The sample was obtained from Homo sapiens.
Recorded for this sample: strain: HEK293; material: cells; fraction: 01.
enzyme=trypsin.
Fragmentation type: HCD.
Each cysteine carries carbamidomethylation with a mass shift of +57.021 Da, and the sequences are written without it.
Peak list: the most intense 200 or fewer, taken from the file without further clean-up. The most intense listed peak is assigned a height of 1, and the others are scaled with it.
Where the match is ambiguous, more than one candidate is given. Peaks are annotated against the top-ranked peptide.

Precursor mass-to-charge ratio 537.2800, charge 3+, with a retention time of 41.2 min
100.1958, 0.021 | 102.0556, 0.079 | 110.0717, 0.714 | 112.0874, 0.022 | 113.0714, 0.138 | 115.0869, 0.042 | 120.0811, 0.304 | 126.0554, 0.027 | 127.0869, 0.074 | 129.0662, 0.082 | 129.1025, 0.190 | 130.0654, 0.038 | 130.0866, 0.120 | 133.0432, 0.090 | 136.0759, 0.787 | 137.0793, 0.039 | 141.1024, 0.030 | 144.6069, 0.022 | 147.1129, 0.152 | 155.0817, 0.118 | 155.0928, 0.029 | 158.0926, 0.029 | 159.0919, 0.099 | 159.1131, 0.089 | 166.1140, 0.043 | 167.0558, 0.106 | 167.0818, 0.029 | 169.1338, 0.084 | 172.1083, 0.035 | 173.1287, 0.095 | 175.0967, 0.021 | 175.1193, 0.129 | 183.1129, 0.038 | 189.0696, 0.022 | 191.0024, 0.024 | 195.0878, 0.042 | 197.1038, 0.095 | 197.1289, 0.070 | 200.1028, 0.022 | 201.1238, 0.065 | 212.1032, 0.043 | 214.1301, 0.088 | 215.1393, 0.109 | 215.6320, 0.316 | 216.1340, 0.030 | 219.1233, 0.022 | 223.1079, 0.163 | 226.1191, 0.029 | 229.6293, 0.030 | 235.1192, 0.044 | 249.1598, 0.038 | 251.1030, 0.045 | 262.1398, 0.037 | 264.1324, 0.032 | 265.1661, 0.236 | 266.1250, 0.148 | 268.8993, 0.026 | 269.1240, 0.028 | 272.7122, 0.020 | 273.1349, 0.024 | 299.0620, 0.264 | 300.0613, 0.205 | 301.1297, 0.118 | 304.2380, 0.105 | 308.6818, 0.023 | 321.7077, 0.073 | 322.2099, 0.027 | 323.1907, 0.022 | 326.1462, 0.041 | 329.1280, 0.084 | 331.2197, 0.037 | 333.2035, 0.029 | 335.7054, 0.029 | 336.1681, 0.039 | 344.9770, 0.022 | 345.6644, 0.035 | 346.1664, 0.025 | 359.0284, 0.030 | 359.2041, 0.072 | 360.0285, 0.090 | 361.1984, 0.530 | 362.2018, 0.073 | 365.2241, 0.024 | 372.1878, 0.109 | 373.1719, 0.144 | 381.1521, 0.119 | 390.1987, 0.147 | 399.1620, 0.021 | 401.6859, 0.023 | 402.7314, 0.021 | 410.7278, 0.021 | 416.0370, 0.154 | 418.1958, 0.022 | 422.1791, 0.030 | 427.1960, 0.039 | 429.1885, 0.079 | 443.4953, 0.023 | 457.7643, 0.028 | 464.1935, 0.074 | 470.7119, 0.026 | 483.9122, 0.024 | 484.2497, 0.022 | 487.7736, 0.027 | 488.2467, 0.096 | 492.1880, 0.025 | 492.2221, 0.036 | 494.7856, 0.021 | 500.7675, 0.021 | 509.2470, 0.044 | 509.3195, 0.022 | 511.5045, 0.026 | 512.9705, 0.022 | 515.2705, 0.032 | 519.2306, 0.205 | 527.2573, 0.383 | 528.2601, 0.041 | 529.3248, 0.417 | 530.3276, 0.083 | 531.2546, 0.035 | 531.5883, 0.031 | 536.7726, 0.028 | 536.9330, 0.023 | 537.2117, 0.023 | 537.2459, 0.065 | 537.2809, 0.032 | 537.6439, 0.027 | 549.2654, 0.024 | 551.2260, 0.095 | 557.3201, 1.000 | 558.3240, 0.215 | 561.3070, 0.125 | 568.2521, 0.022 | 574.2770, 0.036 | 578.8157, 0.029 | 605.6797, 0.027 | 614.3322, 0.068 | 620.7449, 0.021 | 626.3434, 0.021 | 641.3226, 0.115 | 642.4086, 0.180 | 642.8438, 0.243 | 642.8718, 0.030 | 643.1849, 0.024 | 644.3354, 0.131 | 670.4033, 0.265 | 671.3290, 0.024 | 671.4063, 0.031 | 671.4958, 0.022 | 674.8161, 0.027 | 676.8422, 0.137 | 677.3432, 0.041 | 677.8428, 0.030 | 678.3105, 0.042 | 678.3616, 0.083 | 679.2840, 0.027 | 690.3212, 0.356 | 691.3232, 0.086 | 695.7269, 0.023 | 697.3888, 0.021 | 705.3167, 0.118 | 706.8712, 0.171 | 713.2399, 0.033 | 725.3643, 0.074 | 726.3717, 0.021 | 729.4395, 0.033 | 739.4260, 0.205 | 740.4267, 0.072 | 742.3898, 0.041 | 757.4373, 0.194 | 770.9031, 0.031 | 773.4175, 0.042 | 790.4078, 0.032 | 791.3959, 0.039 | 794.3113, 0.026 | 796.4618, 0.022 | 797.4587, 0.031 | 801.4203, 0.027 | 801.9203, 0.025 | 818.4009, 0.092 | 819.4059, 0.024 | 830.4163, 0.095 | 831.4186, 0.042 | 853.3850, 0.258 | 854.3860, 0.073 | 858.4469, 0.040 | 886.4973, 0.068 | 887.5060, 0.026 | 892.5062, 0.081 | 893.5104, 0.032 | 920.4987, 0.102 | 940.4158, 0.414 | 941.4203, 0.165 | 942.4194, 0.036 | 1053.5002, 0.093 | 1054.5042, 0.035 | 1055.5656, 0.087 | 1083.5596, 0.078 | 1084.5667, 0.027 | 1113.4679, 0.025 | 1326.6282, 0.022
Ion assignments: y1 147.1129, y2 262.1398, y3 390.1987, y4 527.2573, y4^2+ 264.1324, y5 690.3212, y5^2+ 345.6644, y6 853.3850, y6^2+ 427.1960, y7 940.4158, y7^2+ 470.7119, y8 1053.5002, b2 214.1301, b3 361.1984, b4^2+ 229.6293, b5 557.3201, b6 670.4033, b6^2+ 335.7054, b7 757.4373, b8 920.4987, b9 1083.5596, y1-H2O 129.1025, y1-NH3 130.0866, y3-H2O 372.1878, y3-NH3 373.1719, y4-H2O 509.2470, b2-NH3 197.1038, b7-H2O 739.4260, a3 333.2035, a5 529.3248, a6 642.4086, a7 729.4395, a8 892.5062, a9 1055.5656, internal-PV-CO 169.1338, internal-LS-CO 173.1287, internal-LS-H2O 183.1129, internal-PV 197.1289, internal-LS 201.1238, internal-SY-CO 223.1079, internal-SY 251.1030, internal-HQ 266.1250, internal-YH-CO 273.1349, internal-YH 301.1297, internal-HQD 381.1521, internal-YHQ 429.1885, internal-YYH 464.1935, internal-SYYH 551.2260, H immonium 110.0717, R-NH3 immonium 112.0874, F immonium 120.0811, Y immonium 136.0759, Y immonium isotope 137.0793, y5^2+ isotope 346.1664, b3 isotope 362.2018, y4 isotope 528.2601, a5 isotope 530.3276, b5 isotope 558.3240, b6 isotope 671.4063, y5 isotope 691.3232, b7-H2O isotope 740.4267, y6 isotope 854.3860, a8 isotope 893.5104, y7 isotope 941.4203, y7 2nd isotope 942.4194, y8 isotope 1054.5042, b9 isotope 1084.5667
Potential peptides:
* GRFPVLSYYHQDK (very strong, 99%)
Mods: none
Formula: C75H108N20O20
Theoretical neutral mass: 1608.8049 Da
Share of listed intensity explained: 58%
Organism: Homo sapiens
Stretches of unproven order: G1-R2